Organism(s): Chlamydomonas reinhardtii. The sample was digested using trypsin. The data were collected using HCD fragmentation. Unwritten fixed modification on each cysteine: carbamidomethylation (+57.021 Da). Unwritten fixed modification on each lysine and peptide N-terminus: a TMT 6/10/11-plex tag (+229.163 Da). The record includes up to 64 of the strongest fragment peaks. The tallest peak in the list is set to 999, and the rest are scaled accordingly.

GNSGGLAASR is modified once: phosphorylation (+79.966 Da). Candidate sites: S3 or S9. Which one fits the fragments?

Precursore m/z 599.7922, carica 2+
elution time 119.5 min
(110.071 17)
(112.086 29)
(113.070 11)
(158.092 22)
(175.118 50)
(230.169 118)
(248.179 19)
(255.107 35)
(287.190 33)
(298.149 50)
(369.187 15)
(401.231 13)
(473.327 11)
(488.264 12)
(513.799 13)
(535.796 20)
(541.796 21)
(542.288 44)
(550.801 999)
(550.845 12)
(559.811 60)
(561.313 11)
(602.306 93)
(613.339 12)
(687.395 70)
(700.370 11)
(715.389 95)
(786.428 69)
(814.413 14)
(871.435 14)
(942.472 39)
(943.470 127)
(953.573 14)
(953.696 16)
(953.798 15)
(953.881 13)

The location is S9: GNSGGLAAS[Phospho]R. Modification at S9 explains b5+ at 602.306, b6+ at 715.389 and b7+ at 786.428; modification at S3 does not.

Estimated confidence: 0.99
Annotated peaks: 112.086 [immonium R-NH3], 158.092 [y1-NH3+], 175.118 [y1+], 230.169 [intact tag], 287.190 [b1+], 401.231 [b2+], 488.264 [b3+], 550.801 [parent-H3PO4++], 602.306 [b5+], 613.339 [y7-H3PO4+], 687.395 [a6+], 700.370 [y8-H3PO4+], 715.389 [b6+], 786.428 [b7+], 814.413 [y9-H3PO4+]